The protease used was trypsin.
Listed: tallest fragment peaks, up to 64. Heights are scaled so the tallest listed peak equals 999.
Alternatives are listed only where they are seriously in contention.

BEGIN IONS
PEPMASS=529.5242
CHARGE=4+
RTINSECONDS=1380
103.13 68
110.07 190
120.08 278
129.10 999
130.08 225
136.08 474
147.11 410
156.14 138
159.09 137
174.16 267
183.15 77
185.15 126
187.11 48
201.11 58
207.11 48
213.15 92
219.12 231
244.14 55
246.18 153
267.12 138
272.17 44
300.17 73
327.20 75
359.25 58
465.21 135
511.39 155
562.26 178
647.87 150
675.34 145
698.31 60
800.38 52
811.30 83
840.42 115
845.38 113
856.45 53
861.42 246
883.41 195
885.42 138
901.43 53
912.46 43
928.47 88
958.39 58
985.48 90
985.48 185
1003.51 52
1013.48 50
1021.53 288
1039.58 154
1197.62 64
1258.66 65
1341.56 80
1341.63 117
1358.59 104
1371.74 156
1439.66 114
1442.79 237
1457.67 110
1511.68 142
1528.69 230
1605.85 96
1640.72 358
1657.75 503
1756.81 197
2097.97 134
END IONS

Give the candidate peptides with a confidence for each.
  KDEHYAIDRDDVAEVIVK (prob. 99%)

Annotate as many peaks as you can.
110.07 [Imm-H], 129.10 [y1-H2O], 136.08 [Imm-Y], 147.11 [y1], 246.18 [y2], 985.48 [y17-NH3^2], 1258.66 [y11], 1341.56 [b11-NH3], 1358.59 [b11], 1371.74 [y12], 1439.66 [b12-H2O], 1442.79 [y13], 1457.67 [b12], 1511.68 [b13-NH3], 1528.69 [b13], 1605.85 [y14], 1640.72 [b14-NH3], 1657.75 [b14], 1756.81 [b15]

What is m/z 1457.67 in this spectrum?
Ion b12 is the peak at m/z 1457.67: the first 12 residues (KDEHYAIDRDDV), charge 1+.

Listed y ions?
y1, y2, y11, y12, y13 and y14.

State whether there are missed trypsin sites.
After K1 and R9; 2 in total.

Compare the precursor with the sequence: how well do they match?
Calc. m/z 529.5234, error +1.6 ppm.